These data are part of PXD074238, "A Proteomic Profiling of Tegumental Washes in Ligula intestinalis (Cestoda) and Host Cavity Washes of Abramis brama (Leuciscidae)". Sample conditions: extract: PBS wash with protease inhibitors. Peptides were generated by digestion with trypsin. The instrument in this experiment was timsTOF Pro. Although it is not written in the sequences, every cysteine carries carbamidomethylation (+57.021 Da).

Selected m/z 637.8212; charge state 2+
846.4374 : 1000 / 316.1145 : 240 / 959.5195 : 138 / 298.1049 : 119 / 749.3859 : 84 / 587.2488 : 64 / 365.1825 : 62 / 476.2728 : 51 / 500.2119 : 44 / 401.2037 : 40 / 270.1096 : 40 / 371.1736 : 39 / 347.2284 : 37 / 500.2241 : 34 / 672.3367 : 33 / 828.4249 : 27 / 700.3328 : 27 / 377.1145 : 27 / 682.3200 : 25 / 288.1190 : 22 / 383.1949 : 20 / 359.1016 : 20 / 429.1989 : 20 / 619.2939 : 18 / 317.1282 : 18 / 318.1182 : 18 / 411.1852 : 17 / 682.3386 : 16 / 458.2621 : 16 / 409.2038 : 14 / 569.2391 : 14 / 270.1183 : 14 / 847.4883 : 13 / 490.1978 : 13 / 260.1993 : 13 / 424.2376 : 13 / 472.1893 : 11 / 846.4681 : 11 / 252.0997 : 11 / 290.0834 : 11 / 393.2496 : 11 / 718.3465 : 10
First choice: EGELPICESLK
Assignment confidence: firm, 99%
Formula: C54H91N13O20S
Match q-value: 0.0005
Observed mass: 1273.628 Da
Annotation: y2 at 260.1993; a3 at 288.1190; int. CE at 290.0834; b3-H2O at 298.1049; b3 at 316.1145; y3 at 347.2284; int. CES-H2O at 359.1016; int. PIC at 371.1736; int. CES at 377.1145; a4 at 401.2037; b4-H2O at 411.1852; b4 at 429.1989; y4-H2O at 458.2621; y4 at 476.2728; int. ICES at 490.1978; int. PICES at 587.2488; int. PICESL at 700.3328; y6 at 749.3859; y7-H2O at 828.4249; y7 at 846.4374; y8 at 959.5195